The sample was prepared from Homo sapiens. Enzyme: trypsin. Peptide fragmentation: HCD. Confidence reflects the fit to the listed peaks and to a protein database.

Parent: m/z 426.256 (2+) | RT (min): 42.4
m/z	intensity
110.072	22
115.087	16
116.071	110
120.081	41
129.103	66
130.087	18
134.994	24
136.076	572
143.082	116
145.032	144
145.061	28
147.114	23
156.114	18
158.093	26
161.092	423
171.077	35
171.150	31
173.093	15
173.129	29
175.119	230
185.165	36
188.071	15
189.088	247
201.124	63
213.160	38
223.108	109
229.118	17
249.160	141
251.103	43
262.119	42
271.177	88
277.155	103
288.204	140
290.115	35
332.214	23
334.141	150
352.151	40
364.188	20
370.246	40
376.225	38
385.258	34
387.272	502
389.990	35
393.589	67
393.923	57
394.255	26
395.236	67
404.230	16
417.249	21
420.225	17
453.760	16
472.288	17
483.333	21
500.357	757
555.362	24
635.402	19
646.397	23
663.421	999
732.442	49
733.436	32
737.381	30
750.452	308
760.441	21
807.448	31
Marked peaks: 663.421 y5; 500.357 y4; 136.076 immonium Y; 387.272 y3; 161.092 a2; 750.452 y6; 189.088 b2; 175.119 y1; 334.141 b3-H2O; 249.160 int YL-CO; 288.204 y2; 223.108 int SY-CO; 277.155 int YL; 271.177 y2-NH3; 732.442 y6-H2O; 251.103 int SY; 370.246 y3-NH3; 352.151 b3; 213.160 int LV; 376.225 int YLV; 185.165 int LV-CO; 171.077 b2-H2O; 158.093 y1-NH3; 332.214 y5 2+; 646.397 y5-NH3; 483.333 y4-NH3; 417.249 precursor-H2O 2+; 364.188 int SYL
Leading candidate: TSYLVLR
P(correct): 0.99
Alternative assignments: none close
Formula: C39H66N10O11
Calculated mass: 850.4913 Da
Bond coverage: 6 of 6
Taxon: Homo sapiens
Observed mass: 850.497 Da
Residues the ladder does not order: none